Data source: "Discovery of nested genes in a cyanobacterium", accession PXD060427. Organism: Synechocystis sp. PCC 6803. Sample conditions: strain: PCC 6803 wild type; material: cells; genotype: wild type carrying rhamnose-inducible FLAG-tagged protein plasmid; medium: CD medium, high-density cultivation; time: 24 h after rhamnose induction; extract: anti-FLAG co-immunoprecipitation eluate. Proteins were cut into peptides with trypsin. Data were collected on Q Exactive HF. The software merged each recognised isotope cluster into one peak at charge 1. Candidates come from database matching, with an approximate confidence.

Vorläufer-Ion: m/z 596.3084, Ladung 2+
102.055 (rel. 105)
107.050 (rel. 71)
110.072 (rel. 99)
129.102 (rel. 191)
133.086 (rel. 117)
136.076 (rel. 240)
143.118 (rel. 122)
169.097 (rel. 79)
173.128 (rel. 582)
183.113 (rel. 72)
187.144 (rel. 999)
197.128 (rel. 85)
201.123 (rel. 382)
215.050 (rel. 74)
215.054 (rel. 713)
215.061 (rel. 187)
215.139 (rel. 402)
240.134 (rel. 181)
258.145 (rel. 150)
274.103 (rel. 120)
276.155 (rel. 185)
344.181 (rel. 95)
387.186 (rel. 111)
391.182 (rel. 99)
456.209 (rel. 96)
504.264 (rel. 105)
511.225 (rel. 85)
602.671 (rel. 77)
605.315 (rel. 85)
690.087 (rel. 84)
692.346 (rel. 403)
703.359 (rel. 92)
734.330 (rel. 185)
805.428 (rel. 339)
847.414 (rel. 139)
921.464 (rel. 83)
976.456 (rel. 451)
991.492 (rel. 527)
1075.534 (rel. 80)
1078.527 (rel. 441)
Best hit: LSGEISTLDEK
Probability: 0.99
Other candidates: none found
Modified residues: none; Chemical formula: C50H86N12O21; Precursor error: -0.7 ppm; Backbone bonds with an ion: 9 of 10; From protein: Phosphomannomutase (slr5051, Q6ZES9); Protein positions: 80-90
Peaks accounted for: imm(E) 102.055; y_1-H2O 129.102; a_2 173.128; b_2-H2O 183.113; int TL-CO 187.144; int TL-H2O 197.128; b_2 201.123; int TL 215.139; b_3-H2O 240.134; b_3 258.145; int SGE 274.103; y_2 276.155; b_4 387.186; y_3 391.182; y_4 504.264; y_5 605.315; y_6 692.346; y_7 805.428; y_9 991.492; y_10 1078.527